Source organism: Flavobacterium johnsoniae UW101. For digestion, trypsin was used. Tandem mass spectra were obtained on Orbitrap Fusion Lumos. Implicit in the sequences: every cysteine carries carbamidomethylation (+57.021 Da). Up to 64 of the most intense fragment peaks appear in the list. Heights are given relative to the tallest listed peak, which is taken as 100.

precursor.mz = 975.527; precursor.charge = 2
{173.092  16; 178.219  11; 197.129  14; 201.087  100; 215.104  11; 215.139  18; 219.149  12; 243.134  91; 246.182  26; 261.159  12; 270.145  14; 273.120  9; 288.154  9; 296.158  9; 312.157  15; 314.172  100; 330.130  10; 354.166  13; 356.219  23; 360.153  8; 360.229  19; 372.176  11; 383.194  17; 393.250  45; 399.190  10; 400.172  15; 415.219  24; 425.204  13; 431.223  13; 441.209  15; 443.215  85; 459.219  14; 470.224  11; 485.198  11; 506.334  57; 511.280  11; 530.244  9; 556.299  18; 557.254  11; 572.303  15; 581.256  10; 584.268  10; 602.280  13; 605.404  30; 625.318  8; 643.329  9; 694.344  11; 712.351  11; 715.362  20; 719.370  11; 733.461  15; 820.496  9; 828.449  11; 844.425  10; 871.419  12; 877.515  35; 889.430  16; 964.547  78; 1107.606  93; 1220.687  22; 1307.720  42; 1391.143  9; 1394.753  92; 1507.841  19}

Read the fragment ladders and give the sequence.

Precursor (2+) at m/z 975.527: neutral mass 1949.039 Da.

Here is the y series, read from the C-terminus and starting from water plus a proton (19.018):
y2 246.182: +227.164 = a gap, perhaps K + V
y3 393.250: +147.068 = F
y4 506.334: +113.084 = L/I
y5 605.404: +99.070 = V
y6 733.461: +128.057 = Q
y7 820.496: +87.035 = S
y8 877.515: +57.019 = G
y9 964.547: +87.032 = S
y10 1107.606: +143.059 = E(+14.02)
y11 1220.687: +113.081 = L/I
y12 1307.720: +87.033 = S
y13 1394.753: +87.033 = S
y14 1507.841: +113.088 = L/I
Spacing between the final y ion and MH+: 442.21 = residues not identified by this step

b series, read from the N-terminus, starting from a proton (1.007):
b2 201.087: +200.080 = a gap, perhaps A + E
b3 314.172: +113.085 = L/I
b4 443.215: +129.043 = E
b5 556.299: +113.084 = L/I
b6 643.329: +87.030 = S

What the steps support is <200.080>LELSSLE(+14.02)SGSQVLF<227.164>; they leave the rest open. Any L could be I.

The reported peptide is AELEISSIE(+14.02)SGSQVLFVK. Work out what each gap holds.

- AE: calculated 200.080, observed 200.080
- VK: calculated 227.163, observed 227.164
Whole peptide: calculated 1949.036 Da, measured 1949.039.

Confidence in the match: highly likely
Assigned peaks: 173.09 [a2] | 201.09 [b2] | 215.14 [internal-EL-CO] | 243.13 [internal-EL] | 246.18 [y2] | 261.16 [internal-LF] | 270.15 [internal-ISS-H2O] | 273.12 [internal-GSQ] | 288.15 [internal-ISS] | 296.16 [b3-H2O] | 314.17 [b3] | 354.17 [internal-ELE-H2O] | 356.22 [internal-LEI] | 360.15 [internal-SGSQ] | 360.23 [internal-VLF] | 372.18 [internal-ELE] | 393.25 [y3] | 415.22 [a4] | 425.20 [b4-H2O] | 443.22 [b4] | 506.33 [y4] | 556.30 [b5] | 605.40 [y5] | 625.32 [b6-H2O] | 643.33 [b6] | 712.35 [b7-H2O] | 733.46 [y6] | 820.50 [y7] | 877.52 [y8] | 964.55 [y9] | 1107.61 [y10] | 1220.69 [y11] | 1307.72 [y12] | 1394.75 [y13] | 1507.84 [y14]